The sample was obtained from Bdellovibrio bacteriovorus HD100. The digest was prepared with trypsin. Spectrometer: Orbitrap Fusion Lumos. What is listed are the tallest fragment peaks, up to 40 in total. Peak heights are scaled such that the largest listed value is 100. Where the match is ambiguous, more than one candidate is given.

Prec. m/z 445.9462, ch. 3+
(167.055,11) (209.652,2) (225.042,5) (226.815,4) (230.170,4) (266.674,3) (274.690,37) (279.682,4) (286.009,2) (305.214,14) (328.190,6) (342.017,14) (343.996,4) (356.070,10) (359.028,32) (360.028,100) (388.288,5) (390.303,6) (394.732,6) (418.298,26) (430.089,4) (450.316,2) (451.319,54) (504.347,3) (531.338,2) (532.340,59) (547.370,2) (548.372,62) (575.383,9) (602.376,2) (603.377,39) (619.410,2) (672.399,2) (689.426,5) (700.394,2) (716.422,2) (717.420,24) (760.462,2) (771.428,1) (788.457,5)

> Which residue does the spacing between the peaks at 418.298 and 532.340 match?
Observed 114.042, residue mass 114.043, matched to asparagine (N).

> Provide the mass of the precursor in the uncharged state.
1334.817 Da, found by subtracting 1.00728 from the m/z and multiplying the difference by 3.

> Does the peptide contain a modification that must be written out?
Yes, the peptide bears a TMTpro tag on the N-terminus and a TMTpro tag on K7.

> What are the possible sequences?
(tmtpro)-LNANAPK(tmtpro) (prob. 99%)

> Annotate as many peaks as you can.
548.372 = y2, 532.340 = b2, 451.319 = y1, 603.377 = b3, 274.690 = y2(2+), 418.298 = b1, 717.420 = b4, 305.214 = whole tag, 575.383 = a3, 390.303 = a1, 689.426 = a4, 788.457 = b5, 504.347 = a2, 619.410 = y3, 760.462 = a5, 700.394 = b4-17, 602.376 = y3-17, 716.422 = y4-17, 771.428 = b5-17

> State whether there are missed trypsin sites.
It has none.

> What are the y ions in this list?
y1, y2 and y3.

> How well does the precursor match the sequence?
The theoretical value, m/z 445.9462, yields a relative error of 0.0 ppm.

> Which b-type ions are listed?
b1, b2, b3, b4 and b5.